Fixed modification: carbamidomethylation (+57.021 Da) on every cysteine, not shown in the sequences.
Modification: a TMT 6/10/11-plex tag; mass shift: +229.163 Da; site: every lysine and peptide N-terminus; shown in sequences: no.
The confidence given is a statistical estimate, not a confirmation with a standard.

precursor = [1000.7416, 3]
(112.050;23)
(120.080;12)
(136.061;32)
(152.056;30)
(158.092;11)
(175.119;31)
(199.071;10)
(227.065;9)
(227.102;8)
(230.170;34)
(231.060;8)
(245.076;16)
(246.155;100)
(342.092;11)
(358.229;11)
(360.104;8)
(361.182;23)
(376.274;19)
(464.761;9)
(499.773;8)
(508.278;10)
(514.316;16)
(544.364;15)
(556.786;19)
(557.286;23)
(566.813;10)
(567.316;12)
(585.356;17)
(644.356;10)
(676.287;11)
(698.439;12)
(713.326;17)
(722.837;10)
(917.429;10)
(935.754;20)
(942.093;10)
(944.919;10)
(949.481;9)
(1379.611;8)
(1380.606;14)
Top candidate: GAASQARGS[+79.9663]DS[+79.9663]EDGEFEIQAEDDAR
ID confidence: 90%
PTMs: phosphorylation on S9 and phosphorylation on S11
Monoisotopic mass: 2999.2022 Da
Error: +0.3 ppm
Backbone bonds with an ion: 9 of 24
Protein: ATP-dependent RNA helicase DDX54 (DDX54, Q8TDD1)
Measured neutral mass: 2999.203 Da
Identified fragments: y1 175.119, y2 246.155, y3 361.182, y6 676.287, y8 917.429, y12 1379.611, b2 358.229, b5 644.356, b8 2+ 464.761, y1-NH3 158.092, b10-H3PO4 2+ 556.786, int(EDD-H2O) 342.092, int(EDD) 360.104, imm. F 120.080, tag ion 230.170, b10-H3PO4 2+ M+1 557.286

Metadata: Biological source: Homo sapiens. The digestion used trypsin. Mass spectrometer used: Q Exactive.